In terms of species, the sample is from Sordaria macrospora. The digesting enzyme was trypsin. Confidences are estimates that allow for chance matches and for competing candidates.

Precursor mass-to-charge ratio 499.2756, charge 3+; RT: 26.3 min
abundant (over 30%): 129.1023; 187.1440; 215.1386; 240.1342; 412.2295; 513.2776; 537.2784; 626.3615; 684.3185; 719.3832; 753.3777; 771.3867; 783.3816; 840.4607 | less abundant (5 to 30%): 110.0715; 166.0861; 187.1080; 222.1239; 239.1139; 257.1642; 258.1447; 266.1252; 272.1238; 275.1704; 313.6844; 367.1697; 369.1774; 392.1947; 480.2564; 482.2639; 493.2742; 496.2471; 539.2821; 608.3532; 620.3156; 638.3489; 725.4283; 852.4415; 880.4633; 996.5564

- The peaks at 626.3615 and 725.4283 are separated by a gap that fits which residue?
  It works out to 99.0668, which fits valine (V) (residue mass 99.0684).

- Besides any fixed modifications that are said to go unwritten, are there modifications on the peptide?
  Negative.

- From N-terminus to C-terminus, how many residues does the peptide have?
  It contains 13 residues.

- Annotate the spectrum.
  [(275.1704, "y2 +QK"), (412.2295, "y3 +H"), (513.2776, "y4 +T"), (626.3615, "y5 +L"), (313.6844, "y5++"), (725.4283, "y6 +V"), (840.4607, "y7 +D"), (258.1447, "b2 +EK"), (771.3867, "b7"), (129.1023, "y1-H2O"), (496.2471, "y4-NH3"), (608.3532, "y5-H2O"), (240.1342, "b2-H2O"), (369.1774, "b3-H2O"), (482.2639, "b4-H2O"), (539.2821, "b5-H2O"), (638.3489, "b6-H2O"), (753.3777, "b7-H2O"), (852.4415, "b8-H2O"), (493.2742, "p-H2O+++"), (187.1440, "int LT-CO"), (215.1386, "int LT"), (239.1139, "int TH"), (266.1252, "int HQ"), (272.1238, "int GVD"), (367.1697, "int THQ"), (480.2564, "int LTHQ"), (110.0715, "H immonium")]

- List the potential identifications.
  EKELGVDVLTHQK
Match confidence: confident

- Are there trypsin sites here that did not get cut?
  Cleavage did not occur after K2; the total is 1.

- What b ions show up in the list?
  b2 and b7.

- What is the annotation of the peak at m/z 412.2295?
  The ion observed at m/z 412.2295 is y3. It represents the last 3 residues (HQK), charge 1+.